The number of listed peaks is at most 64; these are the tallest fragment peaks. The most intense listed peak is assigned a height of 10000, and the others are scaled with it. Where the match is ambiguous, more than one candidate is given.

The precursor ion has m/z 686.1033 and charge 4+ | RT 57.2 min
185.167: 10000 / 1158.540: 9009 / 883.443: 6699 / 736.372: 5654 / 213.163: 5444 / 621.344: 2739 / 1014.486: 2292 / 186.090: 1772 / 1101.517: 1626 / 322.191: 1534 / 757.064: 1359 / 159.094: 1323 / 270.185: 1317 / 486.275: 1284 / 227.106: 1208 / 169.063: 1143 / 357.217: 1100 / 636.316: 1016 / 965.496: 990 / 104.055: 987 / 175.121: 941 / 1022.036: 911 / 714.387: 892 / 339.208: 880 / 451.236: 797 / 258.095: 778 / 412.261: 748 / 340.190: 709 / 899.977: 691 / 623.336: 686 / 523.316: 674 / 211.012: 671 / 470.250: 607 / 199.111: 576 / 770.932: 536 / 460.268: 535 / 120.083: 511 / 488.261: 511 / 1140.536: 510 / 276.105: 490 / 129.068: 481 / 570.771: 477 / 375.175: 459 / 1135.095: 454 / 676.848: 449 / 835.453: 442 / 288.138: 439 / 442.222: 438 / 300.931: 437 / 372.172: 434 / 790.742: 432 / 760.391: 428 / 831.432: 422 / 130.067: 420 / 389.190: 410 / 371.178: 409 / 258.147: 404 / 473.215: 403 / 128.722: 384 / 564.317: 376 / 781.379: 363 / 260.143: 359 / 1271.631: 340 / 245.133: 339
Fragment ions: 175.12 (y1) | 486.28 (y4) | 623.34 (y5) | 760.39 (y6) | 831.43 (y7) | 714.39 (y12++) | 770.93 (y13++) | 835.45 (y14++) | 899.98 (y15++) | 965.50 (y16++) | 1022.04 (y17++) | 1135.10 (y19++) | 757.06 (y19+++) | 790.74 (y20+++) | 186.09 (b2) | 372.17 (b3) | 473.22 (b4) | 169.06 (b2-NH3) | 322.19 (int(LAH)) | 340.19 (int(PEL)) | 104.06 (Imm-M) | 159.09 (Imm-W)
Potential peptides:
* GQWTPELMEELNQQLLAHHPVDR - very high
Calculated monoisotopic mass: 2740.3391 Da | Mass error: +16.4 ppm | Explained intensity: 23% | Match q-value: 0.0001 | Protein: Peptidase U32 (CKN69_04770, A0A7Z8G4Z5) | Measured neutral mass: 2740.384 Da

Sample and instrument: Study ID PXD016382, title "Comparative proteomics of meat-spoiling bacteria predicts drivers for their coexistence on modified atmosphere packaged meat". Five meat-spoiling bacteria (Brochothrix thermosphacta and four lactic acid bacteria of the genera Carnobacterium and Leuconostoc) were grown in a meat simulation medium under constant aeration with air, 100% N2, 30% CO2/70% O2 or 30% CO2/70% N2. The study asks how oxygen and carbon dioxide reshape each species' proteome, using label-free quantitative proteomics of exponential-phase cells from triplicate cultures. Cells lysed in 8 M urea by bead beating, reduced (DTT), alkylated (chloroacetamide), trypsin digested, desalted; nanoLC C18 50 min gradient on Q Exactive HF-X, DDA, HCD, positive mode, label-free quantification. Sample details: material: bacterial cells; medium: meat simulation medium; time: exponential growth phase. Enzyme used for proteolysis: trypsin. Instrument: Q Exactive HF-X; fragmentation: HCD.